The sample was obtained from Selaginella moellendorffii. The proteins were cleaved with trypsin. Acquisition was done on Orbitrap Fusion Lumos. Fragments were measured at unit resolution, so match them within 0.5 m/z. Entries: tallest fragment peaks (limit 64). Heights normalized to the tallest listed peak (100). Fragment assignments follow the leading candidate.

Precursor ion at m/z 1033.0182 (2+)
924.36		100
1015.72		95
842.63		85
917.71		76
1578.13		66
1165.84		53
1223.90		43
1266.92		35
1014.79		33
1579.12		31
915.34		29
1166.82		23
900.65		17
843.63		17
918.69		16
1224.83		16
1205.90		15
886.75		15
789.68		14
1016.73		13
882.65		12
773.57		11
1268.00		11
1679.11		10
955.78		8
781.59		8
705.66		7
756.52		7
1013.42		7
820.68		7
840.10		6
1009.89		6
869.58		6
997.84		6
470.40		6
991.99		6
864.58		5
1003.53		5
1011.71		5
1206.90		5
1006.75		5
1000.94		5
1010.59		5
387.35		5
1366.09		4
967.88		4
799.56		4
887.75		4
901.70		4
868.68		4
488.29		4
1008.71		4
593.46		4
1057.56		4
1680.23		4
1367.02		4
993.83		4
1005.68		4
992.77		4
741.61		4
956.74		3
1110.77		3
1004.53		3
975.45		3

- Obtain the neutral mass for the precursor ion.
  Neutral mass = 2 × (m/z − 1.00728) = 2064.022 Da.

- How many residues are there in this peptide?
  Length: 19 residues.

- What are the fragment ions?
  842.63 is y7 | 955.78 is y8 | 1165.84 is y10 | 1266.92 is y11 | 1366.09 is y12 | 1578.13 is y14 | 789.68 is y14^2+ | 924.36 is y17^2+ | 967.88 is y18^2+ | 488.29 is b5 | 799.56 is b8 | 900.65 is b9 | 997.84 is b10 | 1110.77 is b11 | 1223.90 is b12 | 915.34 is y17-H2O^2+ | 470.40 is b5-H2O | 781.59 is b8-H2O | 882.65 is b9-H2O | 1205.90 is b12-H2O | 1679.11 is y15 or b16 | 843.63 is y7 iso1 | 901.70 is b9 iso1 | 956.74 is y8 iso1 | 1166.82 is y10 iso1 | 1206.90 is b12-H2O iso1 | 1224.83 is b12 iso1 | 1268.00 is y11 iso1 | 1367.02 is y12 iso1 | 1579.12 is y14 iso1

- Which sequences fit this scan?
  - MSPATPDVTPIIPQTEPDR (prob. 0.99)

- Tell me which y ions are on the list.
  y7, y8, y10, y11, y12, y14, y17 and y18.